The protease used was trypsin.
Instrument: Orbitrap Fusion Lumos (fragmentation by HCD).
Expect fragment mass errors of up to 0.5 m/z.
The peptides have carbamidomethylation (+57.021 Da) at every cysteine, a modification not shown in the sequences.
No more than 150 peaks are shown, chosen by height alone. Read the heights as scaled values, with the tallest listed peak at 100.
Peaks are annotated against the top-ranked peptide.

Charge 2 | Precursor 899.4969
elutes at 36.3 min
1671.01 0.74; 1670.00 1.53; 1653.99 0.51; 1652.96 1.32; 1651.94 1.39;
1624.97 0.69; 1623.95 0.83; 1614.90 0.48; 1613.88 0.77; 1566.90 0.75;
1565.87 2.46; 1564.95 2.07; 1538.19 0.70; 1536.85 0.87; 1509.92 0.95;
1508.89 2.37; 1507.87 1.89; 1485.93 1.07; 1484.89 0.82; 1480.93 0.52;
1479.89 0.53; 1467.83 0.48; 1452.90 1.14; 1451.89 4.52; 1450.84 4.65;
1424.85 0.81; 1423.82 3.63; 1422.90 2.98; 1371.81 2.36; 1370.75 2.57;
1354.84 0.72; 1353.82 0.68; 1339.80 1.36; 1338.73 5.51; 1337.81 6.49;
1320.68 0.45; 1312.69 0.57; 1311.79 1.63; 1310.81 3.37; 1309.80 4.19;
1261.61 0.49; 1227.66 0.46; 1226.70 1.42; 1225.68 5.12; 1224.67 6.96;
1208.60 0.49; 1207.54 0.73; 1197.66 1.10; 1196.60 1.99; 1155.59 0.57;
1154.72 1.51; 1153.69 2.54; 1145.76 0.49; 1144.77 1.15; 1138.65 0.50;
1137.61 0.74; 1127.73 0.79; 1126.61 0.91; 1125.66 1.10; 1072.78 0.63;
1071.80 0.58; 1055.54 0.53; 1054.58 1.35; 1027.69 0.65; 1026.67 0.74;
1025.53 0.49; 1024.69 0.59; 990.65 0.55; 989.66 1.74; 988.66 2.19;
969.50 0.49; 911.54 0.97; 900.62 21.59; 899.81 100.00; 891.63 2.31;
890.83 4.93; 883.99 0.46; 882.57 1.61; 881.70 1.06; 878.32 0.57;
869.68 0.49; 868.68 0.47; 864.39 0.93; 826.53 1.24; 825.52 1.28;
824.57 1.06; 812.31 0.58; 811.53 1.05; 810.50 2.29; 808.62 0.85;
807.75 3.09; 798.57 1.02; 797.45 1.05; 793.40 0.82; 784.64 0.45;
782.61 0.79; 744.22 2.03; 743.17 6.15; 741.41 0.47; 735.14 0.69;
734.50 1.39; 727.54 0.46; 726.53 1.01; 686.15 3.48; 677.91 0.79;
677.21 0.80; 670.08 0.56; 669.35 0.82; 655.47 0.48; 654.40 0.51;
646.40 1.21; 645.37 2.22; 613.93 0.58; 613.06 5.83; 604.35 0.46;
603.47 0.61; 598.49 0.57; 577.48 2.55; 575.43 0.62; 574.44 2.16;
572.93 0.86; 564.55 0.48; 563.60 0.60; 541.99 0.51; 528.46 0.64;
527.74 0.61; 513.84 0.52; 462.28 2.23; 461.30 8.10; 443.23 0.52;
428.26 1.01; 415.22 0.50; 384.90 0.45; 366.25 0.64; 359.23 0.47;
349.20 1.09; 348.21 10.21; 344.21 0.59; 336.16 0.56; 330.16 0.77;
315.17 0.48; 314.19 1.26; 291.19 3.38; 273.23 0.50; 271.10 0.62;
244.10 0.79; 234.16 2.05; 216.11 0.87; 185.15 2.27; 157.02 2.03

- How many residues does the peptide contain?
  Residues: 17.

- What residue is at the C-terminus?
  It is lysine (K).

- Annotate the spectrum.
  234.16 y_2+, 291.19 y_3+, 348.21 y_4+, 461.30 y_5+, 574.44 y_6+, 645.37 y_7+, 988.66 y_10+, 1144.77 y_11+, 572.93 y_11++, 1370.75 y_13+, 686.15 y_13++, 1484.89 y_14+, 743.17 y_14++, 1613.88 y_15+, 807.75 y_15++, 185.15 b_2+, 314.19 b_3+, 428.26 b_4+, 654.40 b_6+, 810.50 b_7+, 1054.58 b_9+, 1153.69 b_10+, 577.48 b_10++, 1224.67 b_11+, 613.06 b_11++, 1337.81 b_12+, 669.35 b_12++, 1450.84 b_13+, 1507.87 b_14+, 1564.95 b_15+, 1651.94 b_16+, 216.11 y_2-H2O+, 273.23 y_3-H2O+, 330.16 y_4-H2O+, 443.23 y_5-H2O+, 1353.82 y_13-NH3+, 1467.83 y_14-NH3+, 793.40 b_7-NH3+, 1207.54 b_11-NH3+, 1320.68 b_12-NH3+, 1125.66 a_10+, 1479.89 a_14+, 1536.85 a_15+, 1623.95 a_16+, 890.83 p-H2O++, 462.28 y_5+ isotope, 575.43 y_6+ isotope, 646.40 y_7+ isotope, 811.53 b_7+ isotope, 989.66 y_10+ isotope, 1055.54 b_9+ isotope, 1145.76 y_11+ isotope, 1154.72 b_10+ isotope, 1208.60 b_11-NH3+ isotope, 1225.68 b_11+ isotope, 1338.73 b_12+ isotope, 1354.84 y_13-NH3+ isotope, 1371.81 y_13+ isotope, 1451.89 b_13+ isotope, 1565.87 b_15+ isotope, 1614.90 y_15+ isotope, 1652.96 b_16+ isotope

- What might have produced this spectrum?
  * ALENPERPFVAILGGSK (confidence 0.99)